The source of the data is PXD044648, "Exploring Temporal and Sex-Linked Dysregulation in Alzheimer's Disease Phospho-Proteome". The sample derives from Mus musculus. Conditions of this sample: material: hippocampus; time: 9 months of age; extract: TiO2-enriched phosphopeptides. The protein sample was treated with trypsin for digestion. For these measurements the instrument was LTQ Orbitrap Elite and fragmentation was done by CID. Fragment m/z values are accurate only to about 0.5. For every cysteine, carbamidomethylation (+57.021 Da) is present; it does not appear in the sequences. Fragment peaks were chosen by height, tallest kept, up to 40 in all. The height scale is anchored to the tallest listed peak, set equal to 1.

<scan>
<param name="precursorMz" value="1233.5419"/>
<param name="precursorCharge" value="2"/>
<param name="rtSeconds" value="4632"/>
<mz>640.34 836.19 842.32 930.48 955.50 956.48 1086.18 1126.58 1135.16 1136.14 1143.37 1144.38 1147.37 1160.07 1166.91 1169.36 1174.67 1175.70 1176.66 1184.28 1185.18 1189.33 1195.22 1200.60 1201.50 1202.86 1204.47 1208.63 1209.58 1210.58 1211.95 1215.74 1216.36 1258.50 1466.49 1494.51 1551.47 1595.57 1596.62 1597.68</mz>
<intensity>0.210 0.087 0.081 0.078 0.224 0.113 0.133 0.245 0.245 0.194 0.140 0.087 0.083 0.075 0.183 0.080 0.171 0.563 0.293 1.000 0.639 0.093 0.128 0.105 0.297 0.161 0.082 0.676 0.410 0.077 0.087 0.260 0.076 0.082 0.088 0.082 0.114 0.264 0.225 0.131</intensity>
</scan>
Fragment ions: 640.34 is y6+, 842.32 is y8+, 955.50 is y9+, 956.48 is y9+ M+1, 1086.18 is y20++, 1184.28 is precursor-H3PO4++, 1208.63 is y12+, 1209.58 is y12+ M+1, 1258.50 is b10+, 1466.49 is y14+, 1494.51 is b13-NH3+, 1595.57 is y15+, 1596.62 is y15+ M+1
Candidate: QS(ph)PS(ph)PTLEEEPGVLSDPALPDK
Certainty: likely
Not ruled out: QS(ph)PSPT(ph)LEEEPGVLSDPALPDK (unlikely)
Same sequence; the site is what is uncertain.
Protein match: 3',5'-cyclic-AMP phosphodiesterase 4A (Pde4a, O89084)
Precursor neutral mass: 2465.069 Da